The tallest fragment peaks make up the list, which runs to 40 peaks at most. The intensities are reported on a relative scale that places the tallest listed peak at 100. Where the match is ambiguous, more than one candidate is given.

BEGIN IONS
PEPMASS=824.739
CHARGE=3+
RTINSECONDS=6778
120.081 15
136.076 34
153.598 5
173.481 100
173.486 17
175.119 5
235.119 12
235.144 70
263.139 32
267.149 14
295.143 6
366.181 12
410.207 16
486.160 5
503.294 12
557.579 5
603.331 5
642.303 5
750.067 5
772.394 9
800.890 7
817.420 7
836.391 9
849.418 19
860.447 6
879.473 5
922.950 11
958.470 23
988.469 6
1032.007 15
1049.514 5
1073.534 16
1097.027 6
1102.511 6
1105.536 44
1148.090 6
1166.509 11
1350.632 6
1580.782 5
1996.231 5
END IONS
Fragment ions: {"a2": 235.144, "y20(2+)": 1105.536, "immonium Y": 136.076, "b2": 263.139, "y18(2+)": 958.470, "y16(2+)": 849.418, "b3": 410.207, "y20-CH4SO(2+)": 1073.534, "y19(2+)": 1032.007, "immonium F": 120.081, "internal FF-CO": 267.149, "internal FFA": 366.181, "y5": 503.294, "internal PH": 235.119, "y11": 1166.509, "y17(2+)": 922.950, "y8-CH4SO": 772.394, "y8": 836.391, "y16-CH4SO(2+)": 817.420, "y15(2+)": 800.890, "y11-CH4SO": 1102.511, "y13": 1350.632, "internal FF": 295.143, "y10-CH4SO": 988.469, "b20-H2O(2+)": 1097.027, "y1": 175.119}
Best match: YVFFAFPHIAINSEGEM[Oxidation]GALSR
Chance of being right: 99%
Runners-up: none in contention
Chemical formula: C114H166N28O32S
Explained intensity: 71%
Bond coverage: 11 of 21

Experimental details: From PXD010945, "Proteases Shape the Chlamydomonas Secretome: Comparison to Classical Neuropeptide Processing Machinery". Origin (species): Chlamydomonas reinhardtii. Digest: trypsin. The spectra come from Orbitrap Fusion, and fragmentation was by HCD.